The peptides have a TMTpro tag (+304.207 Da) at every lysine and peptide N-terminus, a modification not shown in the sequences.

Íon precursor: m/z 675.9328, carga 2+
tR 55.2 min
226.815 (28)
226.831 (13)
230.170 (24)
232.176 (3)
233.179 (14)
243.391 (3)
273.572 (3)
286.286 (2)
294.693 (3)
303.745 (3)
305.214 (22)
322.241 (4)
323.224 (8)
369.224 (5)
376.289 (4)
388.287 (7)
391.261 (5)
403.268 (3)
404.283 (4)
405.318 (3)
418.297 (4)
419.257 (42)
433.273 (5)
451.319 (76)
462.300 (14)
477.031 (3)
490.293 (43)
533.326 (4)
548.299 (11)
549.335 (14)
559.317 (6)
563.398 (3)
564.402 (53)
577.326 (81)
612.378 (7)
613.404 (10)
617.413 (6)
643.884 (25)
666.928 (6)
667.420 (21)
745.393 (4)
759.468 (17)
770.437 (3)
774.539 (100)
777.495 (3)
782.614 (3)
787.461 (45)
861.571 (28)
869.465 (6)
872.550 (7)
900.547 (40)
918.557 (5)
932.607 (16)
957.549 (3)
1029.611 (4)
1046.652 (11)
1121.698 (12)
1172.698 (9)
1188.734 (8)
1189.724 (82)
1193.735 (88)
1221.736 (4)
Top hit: NASPILK
Match confidence: 95%
Other possibilities: none close
Modified residues: only the fixed ones
Chemical formula: C49[13C]14H109N11[15N]4O16
Calculated mass: 1349.8528 Da
Mass error: -1.3 ppm
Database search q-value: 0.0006
From protein: NAD-dependent malic enzyme (maeA, Q6MJE4)
Protein's organism: Bdellovibrio bacteriovorus
Measured neutral mass: 1349.851 Da
Fragment annotation:
305.21: intact tag
391.26: a1
419.26: b1
451.32: y1
462.30: a2
490.29: b2
549.34: a3
559.32: b3-H2O
564.40: y2
577.33: b3
666.93: parent-H2O²⁺
667.42: parent-NH3²⁺
759.47: a5
770.44: b5-NH3
774.54: y4
787.46: b5
861.57: y5
872.55: a6
900.55: b6
932.61: y6

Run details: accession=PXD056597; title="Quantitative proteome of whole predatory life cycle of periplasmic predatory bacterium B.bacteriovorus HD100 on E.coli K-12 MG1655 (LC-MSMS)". Organism of origin: Bdellovibrio bacteriovorus HD100. Conditions of this sample: strain: HD100 and K-12 MG1655; material: cell pellet; genotype: wild type; medium: Ca/HEPES buffer. The proteins were cleaved with trypsin. MS instrument: Orbitrap Fusion Lumos.